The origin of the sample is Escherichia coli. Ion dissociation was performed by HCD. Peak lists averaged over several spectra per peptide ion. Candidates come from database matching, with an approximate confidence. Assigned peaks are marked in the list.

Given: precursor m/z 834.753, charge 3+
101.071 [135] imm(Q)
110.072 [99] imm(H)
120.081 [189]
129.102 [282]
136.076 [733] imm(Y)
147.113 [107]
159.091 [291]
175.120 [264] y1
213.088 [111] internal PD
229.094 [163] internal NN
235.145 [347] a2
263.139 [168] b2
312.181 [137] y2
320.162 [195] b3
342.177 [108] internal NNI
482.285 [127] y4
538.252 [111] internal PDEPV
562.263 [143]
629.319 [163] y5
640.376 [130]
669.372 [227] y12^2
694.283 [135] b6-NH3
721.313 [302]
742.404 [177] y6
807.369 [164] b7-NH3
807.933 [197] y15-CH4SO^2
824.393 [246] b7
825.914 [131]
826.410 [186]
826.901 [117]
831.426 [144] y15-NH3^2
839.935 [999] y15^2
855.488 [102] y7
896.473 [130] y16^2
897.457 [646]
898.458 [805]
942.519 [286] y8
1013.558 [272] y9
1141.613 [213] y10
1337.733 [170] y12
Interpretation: VYGYNNIPDEPVQASLIM(+15.99)GIHR (confidence 0.99)
Elemental formula: C111H172N30O34S
Intensity explained: 66%
Order not shown by the fragments: V1-Y2, Y4-N6, P8-E10, P11-V12, G19-I20